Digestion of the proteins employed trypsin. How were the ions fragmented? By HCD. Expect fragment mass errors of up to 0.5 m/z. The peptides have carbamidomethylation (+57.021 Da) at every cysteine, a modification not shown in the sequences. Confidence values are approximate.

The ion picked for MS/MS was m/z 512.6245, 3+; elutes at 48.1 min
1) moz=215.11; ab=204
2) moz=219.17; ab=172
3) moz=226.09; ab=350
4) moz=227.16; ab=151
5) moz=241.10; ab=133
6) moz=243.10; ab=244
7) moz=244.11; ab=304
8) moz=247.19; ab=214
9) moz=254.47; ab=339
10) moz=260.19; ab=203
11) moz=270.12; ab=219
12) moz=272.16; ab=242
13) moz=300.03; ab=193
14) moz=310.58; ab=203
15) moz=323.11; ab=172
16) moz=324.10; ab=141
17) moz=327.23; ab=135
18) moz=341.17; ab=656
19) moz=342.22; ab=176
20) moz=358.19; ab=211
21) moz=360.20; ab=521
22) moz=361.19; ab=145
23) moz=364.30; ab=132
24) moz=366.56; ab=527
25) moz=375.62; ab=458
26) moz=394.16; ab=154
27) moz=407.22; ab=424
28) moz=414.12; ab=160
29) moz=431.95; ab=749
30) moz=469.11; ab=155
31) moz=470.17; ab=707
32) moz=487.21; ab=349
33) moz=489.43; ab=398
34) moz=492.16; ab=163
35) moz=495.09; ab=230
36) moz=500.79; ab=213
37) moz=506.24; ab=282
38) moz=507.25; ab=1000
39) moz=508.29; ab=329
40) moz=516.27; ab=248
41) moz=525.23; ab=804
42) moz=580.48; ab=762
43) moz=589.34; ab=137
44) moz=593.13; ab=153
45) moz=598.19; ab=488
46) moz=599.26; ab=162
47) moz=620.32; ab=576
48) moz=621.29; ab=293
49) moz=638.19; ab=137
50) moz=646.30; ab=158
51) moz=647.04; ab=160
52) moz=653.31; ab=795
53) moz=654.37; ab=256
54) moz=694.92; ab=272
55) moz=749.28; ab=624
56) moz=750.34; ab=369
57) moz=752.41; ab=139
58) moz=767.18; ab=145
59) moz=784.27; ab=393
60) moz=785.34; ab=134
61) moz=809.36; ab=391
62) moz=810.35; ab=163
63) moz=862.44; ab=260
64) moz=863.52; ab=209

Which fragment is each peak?
m/z 260.19: y2 +LK
m/z 407.22: y3 +F
m/z 506.24: y4 +V
m/z 653.31: y5 +F
m/z 327.23: y5^2+
m/z 752.41: y6 +V
m/z 809.36: y7 +G
m/z 270.12: b2 +RI
m/z 341.17: b3 +A
m/z 470.17: b4 +E
m/z 364.30: b6^2+ +QE
m/z 784.27: b7 +G
m/z 243.10: y2-17
m/z 323.11: b3-18
m/z 598.19: b5 or y10^2+
m/z 654.37: y5 isotope
m/z 785.34: b7 isotope
m/z 810.35: y7 isotope

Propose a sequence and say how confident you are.
RIAEQEGVFVFLK [confident, 99%]

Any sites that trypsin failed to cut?
Yes, 1; the enzyme did not cut after R1.

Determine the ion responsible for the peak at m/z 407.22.
You are looking at y3 at m/z 407.22, which corresponds to the last 3 residues (FLK), charge 1+.

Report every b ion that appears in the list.
b2, b3, b4, b6 and b7.

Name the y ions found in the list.
y2, y3, y4, y5, y6 and y7.